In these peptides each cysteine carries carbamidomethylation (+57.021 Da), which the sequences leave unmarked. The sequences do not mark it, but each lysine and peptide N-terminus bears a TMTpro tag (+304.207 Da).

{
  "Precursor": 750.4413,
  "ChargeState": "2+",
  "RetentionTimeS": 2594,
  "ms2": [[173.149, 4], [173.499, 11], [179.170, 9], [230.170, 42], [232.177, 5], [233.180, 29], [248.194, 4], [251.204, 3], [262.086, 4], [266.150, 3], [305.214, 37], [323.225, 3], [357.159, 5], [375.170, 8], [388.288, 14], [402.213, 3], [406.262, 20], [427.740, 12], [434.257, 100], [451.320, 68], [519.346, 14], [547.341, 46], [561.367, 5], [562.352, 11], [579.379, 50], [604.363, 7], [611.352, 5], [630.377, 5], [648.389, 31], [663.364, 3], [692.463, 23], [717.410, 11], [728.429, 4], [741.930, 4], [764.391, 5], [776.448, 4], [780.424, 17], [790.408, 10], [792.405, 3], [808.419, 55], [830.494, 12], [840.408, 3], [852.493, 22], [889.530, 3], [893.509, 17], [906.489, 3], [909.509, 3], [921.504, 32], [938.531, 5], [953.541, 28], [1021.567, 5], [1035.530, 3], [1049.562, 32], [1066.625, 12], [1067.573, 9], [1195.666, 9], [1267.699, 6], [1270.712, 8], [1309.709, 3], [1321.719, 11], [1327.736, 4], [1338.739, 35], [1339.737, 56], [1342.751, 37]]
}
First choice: EITCIQK
Estimated confidence: 99%
Competing matches: none close
Modifications: only the fixed ones
Calculated monoisotopic mass: 1498.8674 Da
Precursor error: +0.4 ppm
Share of listed intensity explained: 63%
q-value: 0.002
Order not shown by the fragments: none
Peak annotations: 451.320 -> y(1); 579.379 -> y(2); 692.463 -> y(3); 852.493 -> y(4); 953.541 -> y(5); 1066.625 -> y(6); 434.257 -> b(1); 547.341 -> b(2); 648.389 -> b(3); 808.419 -> b(4); 921.504 -> b(5); 1049.562 -> b(6); 561.367 -> y(2)-18; 562.352 -> y(2)-17; 630.377 -> b(3)-18; 790.408 -> b(4)-18; 406.262 -> a(1); 519.346 -> a(2); 780.424 -> a(4); 893.509 -> a(5); 1021.567 -> a(6); 741.930 -> prec-17^2; 262.086 -> int TC; 357.159 -> int ITC-18; 375.170 -> int ITC; 305.214 -> intact tag

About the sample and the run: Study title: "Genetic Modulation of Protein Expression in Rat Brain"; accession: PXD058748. This sample is of Rattus norvegicus origin. The sample: material: whole brain. The peptides result from digestion with trypsin. Measured on Orbitrap Fusion (HCD).